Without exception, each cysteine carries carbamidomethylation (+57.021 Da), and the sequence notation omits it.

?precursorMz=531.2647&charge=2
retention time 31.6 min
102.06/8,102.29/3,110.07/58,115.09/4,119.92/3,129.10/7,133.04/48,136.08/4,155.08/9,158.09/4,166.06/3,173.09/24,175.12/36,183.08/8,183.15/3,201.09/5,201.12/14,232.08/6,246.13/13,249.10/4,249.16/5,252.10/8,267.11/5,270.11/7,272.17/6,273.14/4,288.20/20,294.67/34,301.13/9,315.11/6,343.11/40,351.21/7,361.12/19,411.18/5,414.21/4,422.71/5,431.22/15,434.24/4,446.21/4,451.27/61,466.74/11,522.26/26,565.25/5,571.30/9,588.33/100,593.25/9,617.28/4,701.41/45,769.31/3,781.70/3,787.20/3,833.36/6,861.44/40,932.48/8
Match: EACIHYIR (99%)
Chemical formula: C46H72N14O13S | Calculated mass: 1060.5124 Da | Matched intensity: 84% | Backbone bonds with an ion: 7 of 7 | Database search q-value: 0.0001 | Observed mass: 1060.515 Da
Assigned peaks: a1 102.06; imm(H) 110.07; imm(C(cam)) 133.04; imm(Y) 136.08; y1-NH3 158.09; a2 173.09; y1 175.12; b2-H2O 183.08; b2 201.09; internal-AC 232.08; internal-HY-CO 273.14; y2 288.20; y4²⁺ 294.67; internal-HY 301.13; b3-H2O 343.11; y5²⁺ 351.21; b3 361.12; internal-CIH 411.18; internal-IHY 414.21; y6-NH3²⁺ 422.71; y6²⁺ 431.22; y3-NH3 434.24; y3 451.27; y7²⁺ 466.74; precursor-H2O²⁺ 522.26; y4-NH3 571.30; y4 588.33; b5-H2O 593.25; y5 701.41; y6 861.44; y7 932.48

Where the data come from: Protein digestion was performed with trypsin. Instrument and fragmentation method: Q Exactive, HCD.